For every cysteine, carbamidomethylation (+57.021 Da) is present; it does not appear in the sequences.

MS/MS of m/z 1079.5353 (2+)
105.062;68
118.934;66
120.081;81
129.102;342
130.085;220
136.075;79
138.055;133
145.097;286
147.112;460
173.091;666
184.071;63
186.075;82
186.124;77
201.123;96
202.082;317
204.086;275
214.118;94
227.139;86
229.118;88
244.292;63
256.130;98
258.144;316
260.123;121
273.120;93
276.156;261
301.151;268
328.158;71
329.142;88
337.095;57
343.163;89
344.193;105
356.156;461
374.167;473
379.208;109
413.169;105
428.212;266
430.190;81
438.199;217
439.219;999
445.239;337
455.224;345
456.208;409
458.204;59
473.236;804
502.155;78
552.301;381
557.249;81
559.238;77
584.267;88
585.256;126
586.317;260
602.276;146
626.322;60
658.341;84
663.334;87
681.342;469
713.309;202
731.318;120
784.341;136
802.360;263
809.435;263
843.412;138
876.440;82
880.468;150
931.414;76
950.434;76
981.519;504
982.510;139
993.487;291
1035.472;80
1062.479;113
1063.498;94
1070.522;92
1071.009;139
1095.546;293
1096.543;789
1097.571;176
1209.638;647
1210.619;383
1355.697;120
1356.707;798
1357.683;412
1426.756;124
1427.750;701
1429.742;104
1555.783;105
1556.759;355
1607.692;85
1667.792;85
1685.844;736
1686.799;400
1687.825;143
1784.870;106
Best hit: TASNVEEAFIN(+0.98)TAKEIYEK - 99%
Formula: C95H148N22O35
Mass error: +3.8 ppm
Intensity explained: 74%
Taxon: Homo sapiens
Observed mass: 2157.056 Da
Stretches of unproven order: T1-A2
Assigned peaks: {"y1": 147.11, "y2": 276.16, "y3": 439.22, "y4": 552.30, "y5": 681.34, "y6": 809.44, "y7": 880.47, "y8": 981.52, "y9": 1096.54, "y10": 1209.64, "y11": 1356.71, "y12": 1427.75, "y13": 1556.76, "y14": 1685.84, "y14²⁺": 843.41, "y15": 1784.87, "y17²⁺": 993.49, "b2": 173.09, "b3": 260.12, "b4": 374.17, "b5": 473.24, "b6": 602.28, "b7": 731.32, "b8": 802.36, "y1-H2O": 129.10, "y1-NH3": 130.09, "y2-H2O": 258.14, "y5-H2O": 663.33, "y14-H2O": 1667.79, "b4-H2O": 356.16, "b5-H2O": 455.22, "b5-NH3": 456.21, "b6-H2O": 584.27, "b6-NH3": 585.26, "b7-H2O": 713.31, "b8-H2O": 784.34, "b9-H2O": 931.41, "a2": 145.10, "a5": 445.24, "prec-H2O²⁺": 1070.52, "prec-NH3²⁺": 1071.01, "internal SN-H2O": 184.07, "internal NV-CO": 186.12, "internal VE-CO": 201.12, "internal SN": 202.08, "internal NV": 214.12, "internal VE": 229.12, "internal ASN": 273.12, "internal SNV": 301.15, "internal NVE": 343.16, "internal SNVE": 430.19, "immonium F": 120.08, "immonium Y": 136.08}

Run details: Derived from Homo sapiens. Recorded for this sample: material: ejaculated spermatozoa. Cleavage enzyme: trypsin. Fragmentation by HCD.